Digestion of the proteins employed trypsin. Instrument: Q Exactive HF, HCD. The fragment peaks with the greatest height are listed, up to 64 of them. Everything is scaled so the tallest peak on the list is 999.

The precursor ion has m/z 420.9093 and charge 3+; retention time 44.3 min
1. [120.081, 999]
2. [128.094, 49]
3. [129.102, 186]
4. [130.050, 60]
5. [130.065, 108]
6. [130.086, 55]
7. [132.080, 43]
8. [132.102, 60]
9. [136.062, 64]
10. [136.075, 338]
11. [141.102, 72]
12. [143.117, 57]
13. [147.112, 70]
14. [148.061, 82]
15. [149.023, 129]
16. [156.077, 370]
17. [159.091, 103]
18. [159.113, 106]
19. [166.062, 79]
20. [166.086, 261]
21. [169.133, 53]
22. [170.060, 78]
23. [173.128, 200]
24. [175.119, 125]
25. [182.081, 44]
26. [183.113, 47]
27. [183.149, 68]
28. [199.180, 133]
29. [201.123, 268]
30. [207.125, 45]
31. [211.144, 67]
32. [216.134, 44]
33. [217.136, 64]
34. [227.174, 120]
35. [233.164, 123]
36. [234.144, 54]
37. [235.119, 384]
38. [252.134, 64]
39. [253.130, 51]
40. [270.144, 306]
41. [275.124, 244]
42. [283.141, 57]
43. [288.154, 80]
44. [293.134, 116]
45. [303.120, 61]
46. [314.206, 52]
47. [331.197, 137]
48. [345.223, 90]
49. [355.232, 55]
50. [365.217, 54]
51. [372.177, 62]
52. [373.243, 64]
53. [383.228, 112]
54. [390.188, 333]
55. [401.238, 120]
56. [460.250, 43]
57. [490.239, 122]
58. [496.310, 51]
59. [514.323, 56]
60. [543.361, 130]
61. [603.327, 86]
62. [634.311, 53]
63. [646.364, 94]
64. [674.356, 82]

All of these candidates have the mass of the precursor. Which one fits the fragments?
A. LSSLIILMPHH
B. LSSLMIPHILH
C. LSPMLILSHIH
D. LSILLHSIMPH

Answer: A
How many b and y ions does each candidate match? 8 for A, 5 for B, 2 for C and 4 for D.

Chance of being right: 99%
Peak assignments: 156.077 -> y1, 293.134 -> y2, 390.188 -> y3, 634.311 -> y5, 201.123 -> b2, 288.154 -> b3, 401.238 -> b4, 514.323 -> b5, 275.124 -> y2-H2O, 372.177 -> y3-H2O, 183.113 -> b2-H2O, 270.144 -> b3-H2O, 383.228 -> b4-H2O, 496.310 -> b5-H2O, 173.128 -> a2, 373.243 -> a4, 314.206 -> int. SLI